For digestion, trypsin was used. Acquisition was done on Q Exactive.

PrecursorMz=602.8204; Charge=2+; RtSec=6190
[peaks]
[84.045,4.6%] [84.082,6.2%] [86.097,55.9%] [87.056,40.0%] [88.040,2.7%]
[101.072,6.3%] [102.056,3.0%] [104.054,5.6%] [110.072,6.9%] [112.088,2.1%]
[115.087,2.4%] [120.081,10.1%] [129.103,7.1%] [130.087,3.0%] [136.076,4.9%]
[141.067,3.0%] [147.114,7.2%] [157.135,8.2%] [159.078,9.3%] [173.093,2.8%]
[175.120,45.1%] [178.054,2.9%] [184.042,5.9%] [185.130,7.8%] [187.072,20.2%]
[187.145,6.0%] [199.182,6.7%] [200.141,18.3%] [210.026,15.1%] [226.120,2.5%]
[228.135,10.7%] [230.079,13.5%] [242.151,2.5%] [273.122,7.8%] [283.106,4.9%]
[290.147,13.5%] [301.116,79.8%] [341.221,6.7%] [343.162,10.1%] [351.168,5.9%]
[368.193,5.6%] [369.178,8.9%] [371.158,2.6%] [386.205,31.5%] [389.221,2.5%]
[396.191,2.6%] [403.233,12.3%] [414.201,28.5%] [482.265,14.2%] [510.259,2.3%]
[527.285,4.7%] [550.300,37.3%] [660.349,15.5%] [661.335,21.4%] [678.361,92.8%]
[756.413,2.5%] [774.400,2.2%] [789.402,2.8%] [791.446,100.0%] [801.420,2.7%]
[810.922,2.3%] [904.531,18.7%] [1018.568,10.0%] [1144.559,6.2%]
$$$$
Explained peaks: y1+ at 175.120; y2+ at 290.147; y3+ at 403.233; y4+ at 550.300; y5+ at 678.361; y6+ at 791.446; y7+ at 904.531; y8+ at 1018.568; b2+ at 187.072; b3+ at 301.116; b4+ at 414.201; b5+ at 527.285; y3-NH3+ at 386.205; y5-H2O+ at 660.349; y5-NH3+ at 661.335; b3-H2O+ at 283.106; b4-H2O+ at 396.191; b5-NH3+ at 510.259; a2+ at 159.078; a3+ at 273.122; NL-CO internal at 200.141; NL internal at 228.135; DN internal at 230.079; IQ internal at 242.151; NLI internal at 341.221; DNL internal at 343.162; IQF internal at 389.221; imm(Q-NH3) at 84.045; imm(L/I) at 86.097; imm(N) at 87.056; imm(D) at 88.040; imm(Q) at 101.072; imm(R-NH3) at 112.088; imm(F) at 120.081
Matches:
- ADNLIQFIDR (very high)
Molecular formula: C53H85N15O17 | Share of listed intensity explained: 82% | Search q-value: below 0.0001 | Precursor neutral mass: 1203.626 Da | Order not shown by the fragments: A1-D2